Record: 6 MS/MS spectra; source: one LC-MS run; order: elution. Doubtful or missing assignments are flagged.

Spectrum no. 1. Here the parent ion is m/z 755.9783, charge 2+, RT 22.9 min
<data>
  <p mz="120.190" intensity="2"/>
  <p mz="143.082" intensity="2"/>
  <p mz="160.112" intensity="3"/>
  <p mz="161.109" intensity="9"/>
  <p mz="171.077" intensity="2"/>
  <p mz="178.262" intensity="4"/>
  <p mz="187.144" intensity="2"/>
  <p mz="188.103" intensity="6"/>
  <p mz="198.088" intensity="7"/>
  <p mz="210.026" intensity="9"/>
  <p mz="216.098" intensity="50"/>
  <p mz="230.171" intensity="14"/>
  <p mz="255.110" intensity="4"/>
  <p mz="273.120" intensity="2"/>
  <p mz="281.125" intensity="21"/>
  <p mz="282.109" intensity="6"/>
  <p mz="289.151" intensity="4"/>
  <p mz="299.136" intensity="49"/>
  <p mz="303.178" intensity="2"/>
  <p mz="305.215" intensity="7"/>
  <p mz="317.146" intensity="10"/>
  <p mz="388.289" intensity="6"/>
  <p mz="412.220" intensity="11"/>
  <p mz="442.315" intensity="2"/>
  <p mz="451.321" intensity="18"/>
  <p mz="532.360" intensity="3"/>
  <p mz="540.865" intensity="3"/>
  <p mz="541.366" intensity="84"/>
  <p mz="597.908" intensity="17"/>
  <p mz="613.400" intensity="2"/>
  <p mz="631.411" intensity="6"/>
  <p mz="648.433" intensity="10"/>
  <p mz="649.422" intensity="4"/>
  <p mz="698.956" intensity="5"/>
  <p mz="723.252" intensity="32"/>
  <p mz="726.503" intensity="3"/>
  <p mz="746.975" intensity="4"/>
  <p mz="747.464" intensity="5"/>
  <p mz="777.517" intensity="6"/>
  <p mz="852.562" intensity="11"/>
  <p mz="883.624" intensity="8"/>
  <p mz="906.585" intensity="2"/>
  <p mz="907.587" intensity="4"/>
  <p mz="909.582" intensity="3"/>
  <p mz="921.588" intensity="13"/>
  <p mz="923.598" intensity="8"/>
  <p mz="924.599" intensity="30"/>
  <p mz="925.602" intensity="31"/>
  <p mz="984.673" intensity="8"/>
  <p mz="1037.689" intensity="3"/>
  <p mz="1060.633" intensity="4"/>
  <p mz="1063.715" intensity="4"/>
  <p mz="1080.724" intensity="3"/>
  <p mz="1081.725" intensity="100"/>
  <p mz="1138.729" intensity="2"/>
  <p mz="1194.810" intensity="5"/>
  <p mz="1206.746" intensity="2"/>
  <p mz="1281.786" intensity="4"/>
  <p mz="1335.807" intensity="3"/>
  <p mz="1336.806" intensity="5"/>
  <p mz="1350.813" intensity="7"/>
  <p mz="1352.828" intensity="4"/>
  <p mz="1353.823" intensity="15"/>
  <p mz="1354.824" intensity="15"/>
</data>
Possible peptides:
1) NTTIPTK[TMTpro]K[TMTpro] - 99%
Chemical formula: C55[13C]14H121N13[15N]4O19
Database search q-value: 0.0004
Observed mass: 1509.942 Da
Residues the ladder does not order: none
What each peak is: a2 at 188.103, b2-H2O at 198.088, b2 at 216.098, a3 at 289.151, b3-H2O at 299.136, tag ion at 305.215, b3 at 317.146, b4-H2O at 412.220, y1 at 451.321, y4-H2O 2+ at 532.360, y4 2+ at 541.366, y5 2+ at 597.908, internal-PTK[TMTpro]-H2O at 613.400, internal-PTK[TMTpro] at 631.411, y6 2+ at 648.433, y7 2+ at 698.956, precursor-H2O 2+ at 746.975, precursor-NH3 2+ at 747.464, y2 at 883.624, y3 at 984.673, b7 at 1060.633, y4-H2O at 1063.715, y4 at 1081.725, y5 at 1194.810

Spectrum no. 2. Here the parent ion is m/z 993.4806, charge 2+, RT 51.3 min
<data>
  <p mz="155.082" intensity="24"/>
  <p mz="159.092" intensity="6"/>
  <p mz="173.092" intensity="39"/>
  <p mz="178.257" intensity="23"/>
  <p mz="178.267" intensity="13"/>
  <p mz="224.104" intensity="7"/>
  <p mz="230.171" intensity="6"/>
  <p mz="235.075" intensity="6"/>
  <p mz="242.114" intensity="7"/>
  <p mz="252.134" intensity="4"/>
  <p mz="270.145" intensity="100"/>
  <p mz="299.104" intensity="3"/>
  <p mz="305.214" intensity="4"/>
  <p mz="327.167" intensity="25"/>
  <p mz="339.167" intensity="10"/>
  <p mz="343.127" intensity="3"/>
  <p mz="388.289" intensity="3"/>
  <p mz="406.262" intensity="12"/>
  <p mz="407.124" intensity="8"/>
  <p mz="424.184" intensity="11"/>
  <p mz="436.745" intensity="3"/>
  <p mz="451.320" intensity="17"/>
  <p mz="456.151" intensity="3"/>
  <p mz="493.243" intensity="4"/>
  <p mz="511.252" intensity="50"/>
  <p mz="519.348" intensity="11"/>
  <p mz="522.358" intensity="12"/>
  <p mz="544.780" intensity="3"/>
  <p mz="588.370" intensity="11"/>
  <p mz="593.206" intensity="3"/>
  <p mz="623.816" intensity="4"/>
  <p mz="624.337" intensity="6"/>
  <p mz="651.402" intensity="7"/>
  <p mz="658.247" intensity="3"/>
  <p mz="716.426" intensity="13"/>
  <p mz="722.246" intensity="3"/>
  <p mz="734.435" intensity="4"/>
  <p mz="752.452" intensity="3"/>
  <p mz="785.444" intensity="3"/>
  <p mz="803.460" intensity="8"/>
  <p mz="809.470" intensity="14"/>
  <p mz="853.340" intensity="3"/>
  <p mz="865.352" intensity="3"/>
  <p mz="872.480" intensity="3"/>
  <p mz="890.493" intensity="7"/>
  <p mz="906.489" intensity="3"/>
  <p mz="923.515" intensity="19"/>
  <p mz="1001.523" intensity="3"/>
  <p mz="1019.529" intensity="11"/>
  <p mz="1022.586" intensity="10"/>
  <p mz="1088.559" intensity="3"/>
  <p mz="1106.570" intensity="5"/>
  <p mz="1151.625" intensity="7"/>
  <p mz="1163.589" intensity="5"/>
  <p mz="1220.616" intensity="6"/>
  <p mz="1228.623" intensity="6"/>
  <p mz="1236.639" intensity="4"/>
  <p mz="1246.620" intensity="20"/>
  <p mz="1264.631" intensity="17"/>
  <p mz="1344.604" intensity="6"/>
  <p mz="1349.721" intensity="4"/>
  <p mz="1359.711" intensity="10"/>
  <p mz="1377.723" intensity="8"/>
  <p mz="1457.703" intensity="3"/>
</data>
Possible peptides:
1) M[Oxidation]SGDWELEVNGTEAK[TMTpro] - 99%
Chemical formula: C78[13C]7H133N19[15N]2O31S
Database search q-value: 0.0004
Observed mass: 1984.947 Da
Residues the ladder does not order: M1-S2, G3-D4
What each peak is: immonium W at 159.092, b2 at 235.075, tag ion at 305.214, b4-CH4SO at 343.127, b4 at 407.124, y1 at 451.320, y2 at 522.358, b5 at 593.206, y3 at 651.402, b6-CH4SO at 658.247, b6 at 722.246, y4-H2O at 734.435, y4 at 752.452, y5 at 809.470, y6-NH3 at 906.489, y6 at 923.515, y7 at 1022.586, y8 at 1151.625

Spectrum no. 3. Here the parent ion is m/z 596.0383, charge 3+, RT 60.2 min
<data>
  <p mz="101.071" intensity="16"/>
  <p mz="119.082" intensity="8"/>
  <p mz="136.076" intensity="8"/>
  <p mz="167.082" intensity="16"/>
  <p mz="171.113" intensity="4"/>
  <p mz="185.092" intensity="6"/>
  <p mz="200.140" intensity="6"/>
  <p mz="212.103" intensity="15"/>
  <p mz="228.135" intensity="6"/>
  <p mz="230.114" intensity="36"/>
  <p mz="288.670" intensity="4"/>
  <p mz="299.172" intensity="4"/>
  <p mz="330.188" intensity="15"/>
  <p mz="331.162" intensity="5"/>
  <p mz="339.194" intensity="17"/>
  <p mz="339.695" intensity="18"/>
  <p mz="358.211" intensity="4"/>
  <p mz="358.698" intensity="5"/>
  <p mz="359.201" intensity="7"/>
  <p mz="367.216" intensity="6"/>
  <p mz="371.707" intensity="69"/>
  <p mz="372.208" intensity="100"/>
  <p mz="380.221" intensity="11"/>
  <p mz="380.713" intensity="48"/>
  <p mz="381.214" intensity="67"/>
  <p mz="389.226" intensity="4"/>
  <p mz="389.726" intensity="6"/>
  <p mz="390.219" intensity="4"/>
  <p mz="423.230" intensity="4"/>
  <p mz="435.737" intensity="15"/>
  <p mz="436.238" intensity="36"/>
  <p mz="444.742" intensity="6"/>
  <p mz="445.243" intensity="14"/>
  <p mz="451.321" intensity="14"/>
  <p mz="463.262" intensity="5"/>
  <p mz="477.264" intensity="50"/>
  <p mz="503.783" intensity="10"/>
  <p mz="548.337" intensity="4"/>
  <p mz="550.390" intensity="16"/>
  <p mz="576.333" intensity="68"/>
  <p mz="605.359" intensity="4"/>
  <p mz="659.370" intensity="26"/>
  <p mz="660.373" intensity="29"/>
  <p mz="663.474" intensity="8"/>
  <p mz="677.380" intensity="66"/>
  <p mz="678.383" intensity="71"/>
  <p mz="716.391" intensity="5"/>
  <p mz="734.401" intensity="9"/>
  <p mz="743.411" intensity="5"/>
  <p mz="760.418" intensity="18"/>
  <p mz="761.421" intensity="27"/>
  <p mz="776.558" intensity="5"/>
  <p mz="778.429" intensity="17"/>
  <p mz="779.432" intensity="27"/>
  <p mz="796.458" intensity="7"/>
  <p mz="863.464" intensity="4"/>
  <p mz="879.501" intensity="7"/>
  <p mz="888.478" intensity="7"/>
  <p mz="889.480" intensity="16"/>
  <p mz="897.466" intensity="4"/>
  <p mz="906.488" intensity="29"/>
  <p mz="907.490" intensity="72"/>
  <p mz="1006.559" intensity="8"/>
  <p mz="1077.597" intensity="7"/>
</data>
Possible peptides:
1) EK[TMTpro]DGYILIVK[TMTpro] - 40%
2) EK[TMTpro]GDYILIVK[TMTpro] - 35%
Observed mass: 1785.093 Da
What each peak is, assuming the first: immonium Y at 136.076, b3-H2O 2+ at 330.188, b3 2+ at 339.194, b4-H2O 2+ at 358.698, y1 at 451.321, y2 at 550.390, b3-H2O at 659.370, y3 at 663.474, b3 at 677.380, b4-H2O at 716.391, b4 at 734.401, y4 at 776.558, b5 at 897.466

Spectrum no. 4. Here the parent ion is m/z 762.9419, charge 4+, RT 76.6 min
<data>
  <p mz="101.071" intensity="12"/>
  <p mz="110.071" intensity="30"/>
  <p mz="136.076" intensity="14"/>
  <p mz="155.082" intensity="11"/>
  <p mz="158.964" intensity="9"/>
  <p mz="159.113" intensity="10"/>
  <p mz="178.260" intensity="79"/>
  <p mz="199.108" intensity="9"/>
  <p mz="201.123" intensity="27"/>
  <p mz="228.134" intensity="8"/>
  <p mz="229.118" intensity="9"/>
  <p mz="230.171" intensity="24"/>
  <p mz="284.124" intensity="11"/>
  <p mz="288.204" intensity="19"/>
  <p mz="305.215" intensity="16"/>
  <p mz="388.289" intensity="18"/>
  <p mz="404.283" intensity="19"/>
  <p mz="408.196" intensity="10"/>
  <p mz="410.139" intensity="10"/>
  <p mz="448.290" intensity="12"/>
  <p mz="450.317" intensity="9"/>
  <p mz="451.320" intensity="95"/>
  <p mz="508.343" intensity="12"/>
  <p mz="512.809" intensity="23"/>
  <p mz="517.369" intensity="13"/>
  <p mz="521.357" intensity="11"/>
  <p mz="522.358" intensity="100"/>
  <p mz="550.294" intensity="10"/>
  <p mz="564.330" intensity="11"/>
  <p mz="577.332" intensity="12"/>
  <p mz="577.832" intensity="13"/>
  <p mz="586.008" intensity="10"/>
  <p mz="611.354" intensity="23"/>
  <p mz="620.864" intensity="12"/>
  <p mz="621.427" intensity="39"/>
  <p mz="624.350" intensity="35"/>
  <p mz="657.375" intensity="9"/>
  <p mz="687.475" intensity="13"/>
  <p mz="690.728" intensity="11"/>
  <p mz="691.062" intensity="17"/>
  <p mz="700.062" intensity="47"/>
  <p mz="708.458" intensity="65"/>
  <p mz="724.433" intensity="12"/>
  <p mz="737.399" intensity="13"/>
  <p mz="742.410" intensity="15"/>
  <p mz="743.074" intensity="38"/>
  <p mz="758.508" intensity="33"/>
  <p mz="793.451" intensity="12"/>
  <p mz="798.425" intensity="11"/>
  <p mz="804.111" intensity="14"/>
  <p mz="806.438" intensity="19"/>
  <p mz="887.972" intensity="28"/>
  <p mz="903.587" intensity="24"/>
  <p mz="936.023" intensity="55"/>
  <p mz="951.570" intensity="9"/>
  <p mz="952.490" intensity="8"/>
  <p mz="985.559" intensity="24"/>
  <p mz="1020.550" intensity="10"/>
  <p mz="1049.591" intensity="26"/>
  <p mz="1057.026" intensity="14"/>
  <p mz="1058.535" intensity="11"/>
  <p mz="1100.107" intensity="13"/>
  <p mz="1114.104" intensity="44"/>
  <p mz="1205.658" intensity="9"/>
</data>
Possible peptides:
1) [TMTpro]-VILGAHEEYIRGLDVQEISVAK[TMTpro] with an M+1 precursor - 99%
Chemical formula: C125[13C]14H229N31[15N]4O40
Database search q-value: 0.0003
Observed mass: 3047.738 Da (M+1 peak)
Residues the ladder does not order: L3-G4, Y9-R11, G12-L13
What each peak is: immonium Q at 101.071, immonium H at 110.071, immonium Y at 136.076, internal-IS at 201.123, internal-VQ at 228.134, internal-LD at 229.118, tag ion at 305.215, b1 at 404.283, b6 2+ at 448.290, y1 at 451.320, b7 2+ at 512.809, b2 at 517.369, y2 at 522.358, b8 2+ at 577.332, b8 2+ iso1 at 577.832, b13 3+ at 586.008, y3 at 621.427, b14 3+ at 624.350, b15 3+ at 657.375, b4 at 687.475, b16 3+ at 700.062, y4 at 708.458, b17 3+ at 743.074, b5 at 758.508, b11 2+ at 793.451, b14 2+ at 936.023, b15 2+ at 985.559, b16 2+ at 1049.591, b17 2+ at 1114.104, b19-NH3 2+ at 1205.658

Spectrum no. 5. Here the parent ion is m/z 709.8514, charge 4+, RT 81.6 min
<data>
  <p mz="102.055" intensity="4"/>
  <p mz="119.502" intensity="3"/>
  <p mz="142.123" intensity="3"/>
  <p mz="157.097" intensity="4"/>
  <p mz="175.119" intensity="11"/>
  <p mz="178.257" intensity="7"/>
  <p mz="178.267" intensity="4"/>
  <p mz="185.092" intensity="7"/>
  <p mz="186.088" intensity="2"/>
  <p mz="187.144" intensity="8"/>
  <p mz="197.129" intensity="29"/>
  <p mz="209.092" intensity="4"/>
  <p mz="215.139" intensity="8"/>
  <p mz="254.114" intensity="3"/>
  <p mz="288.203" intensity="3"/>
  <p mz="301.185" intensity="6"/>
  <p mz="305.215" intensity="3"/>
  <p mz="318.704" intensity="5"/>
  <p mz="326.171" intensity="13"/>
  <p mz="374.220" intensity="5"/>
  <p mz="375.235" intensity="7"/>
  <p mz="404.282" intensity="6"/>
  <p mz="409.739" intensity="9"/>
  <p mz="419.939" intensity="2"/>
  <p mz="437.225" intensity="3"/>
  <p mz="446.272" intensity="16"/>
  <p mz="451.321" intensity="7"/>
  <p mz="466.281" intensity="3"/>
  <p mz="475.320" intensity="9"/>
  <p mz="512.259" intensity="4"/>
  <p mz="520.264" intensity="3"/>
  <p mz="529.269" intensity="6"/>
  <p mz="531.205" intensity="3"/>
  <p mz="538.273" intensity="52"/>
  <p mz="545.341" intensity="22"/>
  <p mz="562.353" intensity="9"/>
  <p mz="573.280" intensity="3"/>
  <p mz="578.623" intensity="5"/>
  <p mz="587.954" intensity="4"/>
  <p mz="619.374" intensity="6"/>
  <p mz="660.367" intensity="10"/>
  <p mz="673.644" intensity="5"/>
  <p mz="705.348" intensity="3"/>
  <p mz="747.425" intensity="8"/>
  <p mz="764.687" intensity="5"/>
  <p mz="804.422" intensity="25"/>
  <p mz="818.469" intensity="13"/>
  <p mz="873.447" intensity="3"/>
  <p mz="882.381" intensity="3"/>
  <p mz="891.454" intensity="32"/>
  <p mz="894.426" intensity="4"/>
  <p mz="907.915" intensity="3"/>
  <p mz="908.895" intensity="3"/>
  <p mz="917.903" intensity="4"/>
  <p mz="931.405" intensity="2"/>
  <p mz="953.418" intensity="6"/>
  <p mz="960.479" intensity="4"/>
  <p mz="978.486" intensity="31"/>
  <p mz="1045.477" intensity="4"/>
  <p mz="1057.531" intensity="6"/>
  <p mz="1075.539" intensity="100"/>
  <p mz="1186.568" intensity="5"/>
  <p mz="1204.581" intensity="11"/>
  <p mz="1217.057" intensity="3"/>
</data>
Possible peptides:
1) [TMTpro]-VASGQALAAFC[Carbamidomethyl]LTEPSSGSDVASIR, carrying a calcium ion in place of two protons (+37.947 Da) at an undetermined site - 90%
Observed mass: 2835.376 Da
What each peak is: internal-PS-CO at 157.097, y1 at 175.119, internal-PS at 185.092, internal-GQ at 186.088, internal-LT-CO at 187.144, internal-LT-H2O at 197.129, internal-LT at 215.139, y2 at 288.203, tag ion at 305.215, y3 at 375.235, b1 at 404.282, y9-H2O 2+ at 437.225, y4 at 446.272, b2 at 475.320, y11-H2O 2+ at 529.269, internal-PSSGSD at 531.205, y11 2+ at 538.273, y5 at 545.341, b3 at 562.353, b4 at 619.374, y6 at 660.367, precursor-H2O 4+ at 705.348, y8 at 804.422, b6 at 818.469, y9-H2O at 873.447, y16 2+ at 882.381, y9 at 891.454, y17-H2O 2+ at 908.895, y17 2+ at 917.903, y18 2+ at 953.418, y10-H2O at 960.479, y10 at 978.486, y20 2+ at 1045.477, y11-H2O at 1057.531, y11 at 1075.539, y24 2+ at 1217.057

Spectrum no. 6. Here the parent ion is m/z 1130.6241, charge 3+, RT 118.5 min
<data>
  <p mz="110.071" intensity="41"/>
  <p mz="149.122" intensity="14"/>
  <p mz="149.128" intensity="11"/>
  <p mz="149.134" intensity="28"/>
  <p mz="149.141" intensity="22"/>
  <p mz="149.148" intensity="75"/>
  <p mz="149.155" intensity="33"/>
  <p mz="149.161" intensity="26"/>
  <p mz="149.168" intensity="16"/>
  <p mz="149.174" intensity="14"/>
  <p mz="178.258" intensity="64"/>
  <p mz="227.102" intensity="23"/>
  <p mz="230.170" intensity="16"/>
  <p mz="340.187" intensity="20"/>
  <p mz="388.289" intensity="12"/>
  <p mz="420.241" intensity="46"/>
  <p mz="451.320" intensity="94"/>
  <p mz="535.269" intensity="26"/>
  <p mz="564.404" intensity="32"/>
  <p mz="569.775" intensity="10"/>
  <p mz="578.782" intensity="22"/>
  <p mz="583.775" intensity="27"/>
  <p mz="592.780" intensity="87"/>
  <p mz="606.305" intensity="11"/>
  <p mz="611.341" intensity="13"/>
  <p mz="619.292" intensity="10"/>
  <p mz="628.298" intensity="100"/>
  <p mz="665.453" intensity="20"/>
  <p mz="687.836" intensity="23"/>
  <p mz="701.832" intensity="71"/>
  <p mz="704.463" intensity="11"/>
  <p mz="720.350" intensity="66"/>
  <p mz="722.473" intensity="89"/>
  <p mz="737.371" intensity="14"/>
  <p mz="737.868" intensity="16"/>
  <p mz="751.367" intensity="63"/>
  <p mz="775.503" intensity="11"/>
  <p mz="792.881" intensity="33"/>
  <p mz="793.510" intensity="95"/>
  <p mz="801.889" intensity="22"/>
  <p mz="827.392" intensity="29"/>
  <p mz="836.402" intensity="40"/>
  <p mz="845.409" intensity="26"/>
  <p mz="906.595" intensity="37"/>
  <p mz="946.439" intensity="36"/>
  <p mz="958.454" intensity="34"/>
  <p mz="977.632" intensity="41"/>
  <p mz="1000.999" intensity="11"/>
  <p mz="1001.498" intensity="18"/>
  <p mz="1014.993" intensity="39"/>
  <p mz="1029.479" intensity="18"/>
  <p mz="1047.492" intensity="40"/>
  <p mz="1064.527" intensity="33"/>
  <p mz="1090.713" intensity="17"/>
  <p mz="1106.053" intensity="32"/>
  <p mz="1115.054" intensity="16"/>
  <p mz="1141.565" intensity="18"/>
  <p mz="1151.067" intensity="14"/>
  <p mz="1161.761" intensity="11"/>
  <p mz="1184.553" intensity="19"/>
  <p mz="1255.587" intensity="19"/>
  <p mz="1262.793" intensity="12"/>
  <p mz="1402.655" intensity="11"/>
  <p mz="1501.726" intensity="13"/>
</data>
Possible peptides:
1) [TMTpro]-N[Deamidated]DANPETHAFVTSPEIVTALAIAGTLK[TMTpro] - 99%
Chemical formula: C139[13C]14H247N33[15N]4O48
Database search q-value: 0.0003
Observed mass: 3388.850 Da
Residues the ladder does not order: P5-E6, P14-E15
What each peak is: immonium H at 110.071, internal-PE at 227.102, internal-PEI at 340.187, b1 at 420.241, y1 at 451.320, b2 at 535.269, y2 at 564.404, b8-H2O 2+ at 583.775, b8 2+ at 592.780, b3 at 606.305, internal-PEIVTA at 611.341, b9-H2O 2+ at 619.292, b9 2+ at 628.298, y3 at 665.453, b10 2+ at 701.832, y4-H2O at 704.463, b4 at 720.350, y4 at 722.473, b11 2+ at 751.367, y5-H2O at 775.503, b12-H2O 2+ at 792.881, y5 at 793.510, b12 2+ at 801.889, b13-H2O 2+ at 836.402, b13 2+ at 845.409, y6 at 906.595, b6 at 946.439, b15 2+ at 958.454, y7 at 977.632, b16 2+ at 1014.993, b7-H2O at 1029.479, b7 at 1047.492, b17 2+ at 1064.527, y8 at 1090.713, b18-H2O 2+ at 1106.053, b18 2+ at 1115.054, b19-H2O 2+ at 1141.565, y9 at 1161.761, b8 at 1184.553, b9 at 1255.587, y10 at 1262.793, b10 at 1402.655, b11 at 1501.726

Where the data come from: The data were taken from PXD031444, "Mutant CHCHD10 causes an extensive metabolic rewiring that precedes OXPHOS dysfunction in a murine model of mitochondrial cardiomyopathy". Sample from Mus musculus. Experimental condition: material: heart. The peptides result from digestion with trypsin. Tandem mass spectra were obtained on Orbitrap Fusion Lumos by means of HCD fragmentation.